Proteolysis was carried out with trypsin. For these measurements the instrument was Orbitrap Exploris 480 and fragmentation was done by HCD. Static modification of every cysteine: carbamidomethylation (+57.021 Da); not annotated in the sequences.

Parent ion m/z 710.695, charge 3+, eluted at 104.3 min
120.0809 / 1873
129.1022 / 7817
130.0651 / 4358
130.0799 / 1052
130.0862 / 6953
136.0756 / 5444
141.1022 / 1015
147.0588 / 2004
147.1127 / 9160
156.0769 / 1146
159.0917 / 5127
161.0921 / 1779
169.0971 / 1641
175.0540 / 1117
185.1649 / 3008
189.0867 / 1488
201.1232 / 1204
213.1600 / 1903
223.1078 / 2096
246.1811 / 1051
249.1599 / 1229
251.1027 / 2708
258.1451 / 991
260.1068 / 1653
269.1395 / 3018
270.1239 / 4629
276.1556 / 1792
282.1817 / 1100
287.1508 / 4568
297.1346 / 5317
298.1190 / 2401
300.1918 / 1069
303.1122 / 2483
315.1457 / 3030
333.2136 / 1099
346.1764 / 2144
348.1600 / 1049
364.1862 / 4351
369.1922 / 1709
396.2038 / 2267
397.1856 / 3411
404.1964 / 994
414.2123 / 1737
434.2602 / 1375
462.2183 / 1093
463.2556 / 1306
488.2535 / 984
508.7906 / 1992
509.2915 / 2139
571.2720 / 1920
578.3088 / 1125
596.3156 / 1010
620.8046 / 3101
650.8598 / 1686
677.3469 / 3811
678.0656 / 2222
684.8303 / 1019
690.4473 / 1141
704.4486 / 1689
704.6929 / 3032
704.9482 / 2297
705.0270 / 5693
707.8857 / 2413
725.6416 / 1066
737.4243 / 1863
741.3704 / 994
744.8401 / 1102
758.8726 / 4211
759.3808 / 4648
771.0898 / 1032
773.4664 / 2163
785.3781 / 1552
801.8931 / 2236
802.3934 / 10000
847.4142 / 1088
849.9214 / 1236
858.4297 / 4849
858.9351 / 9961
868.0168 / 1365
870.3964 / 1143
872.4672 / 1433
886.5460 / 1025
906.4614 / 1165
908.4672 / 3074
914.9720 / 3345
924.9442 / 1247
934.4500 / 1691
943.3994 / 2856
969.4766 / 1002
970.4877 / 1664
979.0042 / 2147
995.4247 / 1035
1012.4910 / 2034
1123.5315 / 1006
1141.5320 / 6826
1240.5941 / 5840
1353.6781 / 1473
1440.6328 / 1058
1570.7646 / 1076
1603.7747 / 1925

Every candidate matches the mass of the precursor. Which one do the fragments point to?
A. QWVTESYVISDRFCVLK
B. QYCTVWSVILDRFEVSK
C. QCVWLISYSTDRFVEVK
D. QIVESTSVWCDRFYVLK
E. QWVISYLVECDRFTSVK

Best fit: E
How many b and y ions match? 5 for A, 2 for B, 2 for C, 1 for D and 19 for E.

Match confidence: 99%
Interpreted peaks: 147.11 y_1 +K, 246.18 y_2 +V, 333.21 y_3 +S, 434.26 y_4 +T, 737.42 y_6 +RF, 1012.49 y_8 +CD, 1141.53 y_9 +E, 571.27 y_9(2+), 1240.59 y_10 +V, 620.80 y_10(2+), 1353.68 y_11 +L, 677.35 y_11(2+), 758.87 y_12(2+) +Y, 1603.77 y_13 +S, 802.39 y_13(2+), 858.94 y_14(2+) +I, 908.47 y_15(2+) +V, 315.15 b_2 +QW, 414.21 b_3 +V, 129.10 y_1-H2O, 130.09 y_1-NH3, 1123.53 y_9-H2O, 849.92 y_14-H2O(2+), 297.13 b_2-H2O, 298.12 b_2-NH3, 396.20 b_3-H2O, 397.19 b_3-NH3, 509.29 b_4-H2O, 596.32 b_5-H2O, 759.38 b_6-H2O, 872.47 b_7-H2O, 934.45 b_15-NH3(2+), 287.15 a_2, 704.69 prec-H2O(3+), 705.03 prec-NH3(3+), 161.09 TS-CO internal, 185.16 VI-CO internal, 189.09 TS internal, 201.12 IS internal, 213.16 VI internal, 223.11 SY-CO internal, 251.10 SY internal, 282.18 VIS-H2O internal, 300.19 VIS internal, 346.18 ISY-H2O internal, 364.19 ISY internal, 463.26 VISY internal, 120.08 imm. F, 136.08 imm. Y, 159.09 imm. W